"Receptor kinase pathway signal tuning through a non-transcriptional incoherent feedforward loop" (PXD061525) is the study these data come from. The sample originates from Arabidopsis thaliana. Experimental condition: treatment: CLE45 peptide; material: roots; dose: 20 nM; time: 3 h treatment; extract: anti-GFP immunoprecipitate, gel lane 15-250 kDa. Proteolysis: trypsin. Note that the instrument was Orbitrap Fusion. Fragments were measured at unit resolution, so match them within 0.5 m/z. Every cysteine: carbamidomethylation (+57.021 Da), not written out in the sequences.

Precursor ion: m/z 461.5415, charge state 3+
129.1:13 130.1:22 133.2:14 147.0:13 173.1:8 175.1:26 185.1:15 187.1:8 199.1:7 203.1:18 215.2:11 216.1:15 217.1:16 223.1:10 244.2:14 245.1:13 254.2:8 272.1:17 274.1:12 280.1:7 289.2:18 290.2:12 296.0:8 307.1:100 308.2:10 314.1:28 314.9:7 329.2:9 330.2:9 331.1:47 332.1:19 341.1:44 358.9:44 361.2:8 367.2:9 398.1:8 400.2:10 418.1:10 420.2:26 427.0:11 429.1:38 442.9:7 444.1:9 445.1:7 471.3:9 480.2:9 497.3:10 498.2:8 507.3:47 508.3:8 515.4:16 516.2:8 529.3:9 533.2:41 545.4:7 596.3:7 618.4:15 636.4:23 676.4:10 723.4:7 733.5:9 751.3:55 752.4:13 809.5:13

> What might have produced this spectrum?
TTSQDVDESICK (prob. 99%)

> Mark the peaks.
* 147.0 = y(1)
* 307.1 = y(2)
* 420.2 = y(3)
* 507.3 = y(4)
* 254.2 = y(4) 2+
* 636.4 = y(5)
* 751.3 = y(6)
* 203.1 = b(2)
* 418.1 = b(4)
* 533.2 = b(5)
* 129.1 = y(1)-H2O
* 130.1 = y(1)-NH3
* 185.1 = b(2)-H2O
* 272.1 = b(3)-H2O
* 400.2 = b(4)-H2O
* 175.1 = a(2)
* 508.3 = y(4) 13C
* 752.4 = y(6) 13C

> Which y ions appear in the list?
y1, y2, y3, y4, y5 and y6.

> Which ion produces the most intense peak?
The ion observed at m/z 307.1 is y(2). It represents the last 2 residues (CK), charge 1+.